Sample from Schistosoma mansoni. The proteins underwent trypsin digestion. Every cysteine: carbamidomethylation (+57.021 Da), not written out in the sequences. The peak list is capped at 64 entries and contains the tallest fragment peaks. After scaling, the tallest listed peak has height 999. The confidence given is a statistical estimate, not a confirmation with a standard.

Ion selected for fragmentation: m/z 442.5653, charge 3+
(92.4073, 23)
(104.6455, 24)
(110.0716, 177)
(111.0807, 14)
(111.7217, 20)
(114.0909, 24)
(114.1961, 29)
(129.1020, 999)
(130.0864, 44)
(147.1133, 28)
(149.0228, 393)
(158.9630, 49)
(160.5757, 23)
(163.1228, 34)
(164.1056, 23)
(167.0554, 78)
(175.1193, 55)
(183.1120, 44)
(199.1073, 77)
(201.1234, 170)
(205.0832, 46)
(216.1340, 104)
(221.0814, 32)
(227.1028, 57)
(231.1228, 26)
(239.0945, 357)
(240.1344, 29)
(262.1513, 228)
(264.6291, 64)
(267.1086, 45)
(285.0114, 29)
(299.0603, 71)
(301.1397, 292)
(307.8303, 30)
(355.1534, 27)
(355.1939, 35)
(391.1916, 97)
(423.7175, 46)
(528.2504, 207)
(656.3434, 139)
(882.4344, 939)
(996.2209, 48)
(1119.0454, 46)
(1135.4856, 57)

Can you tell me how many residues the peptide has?
The peptide has 11 residues.

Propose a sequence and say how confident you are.
SKEVPEKHESR
Assignment confidence: 98%

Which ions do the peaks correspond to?
y7+ 882.4344
y2+ 262.1513
y4+ 528.2504
imm H 110.0716
y5+ 656.3434
b2+ 216.1340
y3+ 391.1916
b2-NH3+ 199.1073
y4++ 264.6291
y1+ 175.1193
internal-PEK 355.1939